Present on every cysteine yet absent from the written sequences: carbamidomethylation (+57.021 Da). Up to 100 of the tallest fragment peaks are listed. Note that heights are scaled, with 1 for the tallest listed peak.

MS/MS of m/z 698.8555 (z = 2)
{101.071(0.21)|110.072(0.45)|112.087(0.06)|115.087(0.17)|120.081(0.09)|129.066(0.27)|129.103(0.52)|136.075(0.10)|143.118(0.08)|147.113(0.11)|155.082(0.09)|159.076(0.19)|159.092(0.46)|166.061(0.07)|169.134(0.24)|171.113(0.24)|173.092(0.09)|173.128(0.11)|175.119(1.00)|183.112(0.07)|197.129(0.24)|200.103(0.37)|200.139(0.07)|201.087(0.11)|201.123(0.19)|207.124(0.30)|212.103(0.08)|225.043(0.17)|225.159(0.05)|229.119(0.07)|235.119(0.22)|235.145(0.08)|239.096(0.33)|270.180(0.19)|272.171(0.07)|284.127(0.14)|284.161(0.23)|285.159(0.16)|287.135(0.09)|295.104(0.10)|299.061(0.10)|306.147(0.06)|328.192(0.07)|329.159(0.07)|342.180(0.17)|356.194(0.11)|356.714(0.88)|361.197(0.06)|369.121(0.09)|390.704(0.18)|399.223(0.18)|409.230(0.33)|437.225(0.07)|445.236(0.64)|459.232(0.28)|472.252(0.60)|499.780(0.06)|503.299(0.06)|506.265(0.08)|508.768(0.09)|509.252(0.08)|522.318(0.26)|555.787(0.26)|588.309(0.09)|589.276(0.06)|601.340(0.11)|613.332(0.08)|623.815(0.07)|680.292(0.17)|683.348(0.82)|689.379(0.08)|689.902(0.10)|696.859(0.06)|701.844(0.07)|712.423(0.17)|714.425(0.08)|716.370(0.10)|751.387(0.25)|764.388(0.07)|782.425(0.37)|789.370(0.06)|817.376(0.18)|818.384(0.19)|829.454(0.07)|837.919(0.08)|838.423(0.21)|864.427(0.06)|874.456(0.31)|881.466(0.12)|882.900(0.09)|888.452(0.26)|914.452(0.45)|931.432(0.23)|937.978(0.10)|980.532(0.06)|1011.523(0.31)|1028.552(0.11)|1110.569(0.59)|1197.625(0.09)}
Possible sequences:
1. GAASPVYNDLPHR, high
Modified residues: none
Molecular formula: C61H93N19O19
Precursor error: +5.0 ppm
Share of listed intensity explained: 26%
Bond coverage: 8 of 12
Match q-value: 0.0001
Taxon: Frankia alni
Annotated peaks: {"175.12": "y1", "409.23": "y3", "522.32": "y4", "751.39": "y6", "914.45": "y7", "1110.57": "y9", "555.79": "y9²⁺", "129.07": "b2", "200.10": "b3", "287.14": "b4", "101.07": "a2", "284.16": "internal SPV", "110.07": "imm H", "112.09": "imm R-NH3", "136.08": "imm Y"}
Likely also present: AVVEVADGGGRLPR, charge 2, m/z 698.39; its peaks: b2 171.11, b3 270.18, y2 272.17, b4 399.22, y7 712.42, b11 1011.52

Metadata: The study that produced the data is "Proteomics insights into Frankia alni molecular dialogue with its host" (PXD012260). The sample comes from Frankia alni ACN14a. Recorded for this sample: strain: ACN14a. Digestion protease: trypsin. Instrument = Q Exactive.